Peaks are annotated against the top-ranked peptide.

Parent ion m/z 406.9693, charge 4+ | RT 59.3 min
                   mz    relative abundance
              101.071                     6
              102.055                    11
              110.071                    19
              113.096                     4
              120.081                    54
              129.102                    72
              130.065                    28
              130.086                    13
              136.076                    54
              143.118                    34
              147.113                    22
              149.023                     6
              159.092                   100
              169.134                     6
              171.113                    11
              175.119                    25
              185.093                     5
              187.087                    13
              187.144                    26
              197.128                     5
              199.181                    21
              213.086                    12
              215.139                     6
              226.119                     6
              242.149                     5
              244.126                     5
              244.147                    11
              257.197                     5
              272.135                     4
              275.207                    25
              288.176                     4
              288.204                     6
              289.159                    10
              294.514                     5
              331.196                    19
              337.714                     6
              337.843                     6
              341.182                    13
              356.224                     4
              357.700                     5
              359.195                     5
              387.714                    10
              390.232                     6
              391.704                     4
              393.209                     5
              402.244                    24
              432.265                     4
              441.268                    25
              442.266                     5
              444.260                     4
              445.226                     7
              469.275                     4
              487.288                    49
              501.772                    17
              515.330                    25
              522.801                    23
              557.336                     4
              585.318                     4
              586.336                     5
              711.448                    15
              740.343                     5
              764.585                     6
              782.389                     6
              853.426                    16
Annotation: 147.113: y_1 +K, 275.207: y_2 +K, 390.232: y_3 +D, 487.288: y_4 +P, 244.147: y_4^2, 242.149: b_2 +LQ, 782.389: b_7, 391.704: b_7^2, 853.426: b_8 +A, 129.102: y_1-H2O, 130.086: y_1-NH3, 257.197: y_2-H2O, 469.275: y_4-H2O, 341.182: PDK internal, 101.071: imm(Q), 110.071: imm(H), 120.081: imm(F), 159.092: imm(W)
Likeliest peptide: LQFHAGQAWVPDKK (confidence 99%)
PTMs: none | Elemental formula: C76H113N21O19 | Explained intensity: 44% | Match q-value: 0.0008 | Measured neutral mass: 1623.848 Da

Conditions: The sample analysed here came from Mus musculus. Experimental condition: strain: E14 embryonic stem cells; material: nuclear extract; genotype: endogenous N-terminal FLAG-HA-tagged Kat6b; treatment: FLAG affinity purification, bait KAT6B; extract: anti-FLAG pull-down eluate, in-gel trypsin digest. The proteins had been digested by trypsin. Fragmentation: HCD; instrument: Orbitrap Fusion Lumos.